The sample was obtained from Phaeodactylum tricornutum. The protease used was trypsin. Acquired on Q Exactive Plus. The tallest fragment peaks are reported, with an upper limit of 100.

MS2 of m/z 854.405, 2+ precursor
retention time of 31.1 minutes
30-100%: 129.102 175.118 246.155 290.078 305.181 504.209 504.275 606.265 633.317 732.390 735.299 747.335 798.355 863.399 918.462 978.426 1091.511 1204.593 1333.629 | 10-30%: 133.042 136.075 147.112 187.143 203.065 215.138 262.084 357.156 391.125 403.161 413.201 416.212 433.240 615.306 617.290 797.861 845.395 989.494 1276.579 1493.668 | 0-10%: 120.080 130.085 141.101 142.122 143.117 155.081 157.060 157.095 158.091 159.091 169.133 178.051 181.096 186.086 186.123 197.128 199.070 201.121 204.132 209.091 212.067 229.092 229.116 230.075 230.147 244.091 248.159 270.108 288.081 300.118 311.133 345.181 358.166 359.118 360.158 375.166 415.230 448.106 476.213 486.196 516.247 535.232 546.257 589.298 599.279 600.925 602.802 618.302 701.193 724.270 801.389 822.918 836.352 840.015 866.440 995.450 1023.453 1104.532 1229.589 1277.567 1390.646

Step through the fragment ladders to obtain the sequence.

The uncharged mass of the precursor at m/z 854.405 (2+) is 1706.795 Da.

Beginning at water plus a proton (19.018), read the y ions from the C-terminus:
y1 175.118: +156.100 = R
y2 246.155: +71.037 = A
y4 535.232: +289.077 = a gap consistent with C(+57.02) + E
y5 606.265: +71.033 = A
y6 735.299: +129.034 = E
y7 863.399: +128.100 = K
y8 978.426: +115.027 = D
y9 1091.511: +113.085 = L/I
y10 1204.593: +113.082 = L/I
y12 1493.668: +289.075 = a gap consistent with C(+57.02) + E
From the final y ion to the full peptide (MH+): 214.13 = a gap consistent with L/I + T

The b series is read from the N-terminus and starts from a proton (1.007):
b2 215.138: +214.131 = a gap consistent with L/I + T
b3 375.166: +160.028 = C(+57.02)
b4 504.209: +129.043 = E
b5 617.290: +113.081 = L/I
b7 845.395: +228.105 = a gap consistent with D + L/I, or E + V, or M + P, or N + N

Partial sequence: <gap 214.131>C[Carbamidomethyl]ELLDKEA<gap 289.077>AR. L = Leu or Ile.

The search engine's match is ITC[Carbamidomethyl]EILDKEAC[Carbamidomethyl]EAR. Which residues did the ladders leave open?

Gap 214.131 -> IT (214.132)
Gap 289.077 -> C[Carbamidomethyl]E (289.073)
The peptide's calculated mass is 1706.797 Da.

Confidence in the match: 0.99
Annotated peaks:
imm(C(cam)): 133.042
y1-17: 158.091
y1: 175.118
a2: 187.143
b2-18: 197.128
internal LD-28: 201.121
b2: 215.138
internal LD: 229.116
y2: 246.155
internal TC[Carbamidomethyl]: 262.084
internal C[Carbamidomethyl]E: 290.078
b3-18: 357.156
y3-17: 358.166
b3: 375.166
internal TC[Carbamidomethyl]E: 391.125
internal C[Carbamidomethyl]EI: 403.161
a4: 476.213
b4-18: 486.196
b4: 504.209
internal C[Carbamidomethyl]EIL: 516.247
y4: 535.232
y9(2+): 546.257
a5: 589.298
b5-18: 599.279
y10(2+): 602.802
y5: 606.265
b5: 617.290
y6: 735.299
y12(2+): 747.335
y13(2+): 797.861
y13(2+)+i: 798.355
b7: 845.395
y7: 863.399
y8: 978.426
y9: 1091.511
y10: 1204.593
y12: 1493.668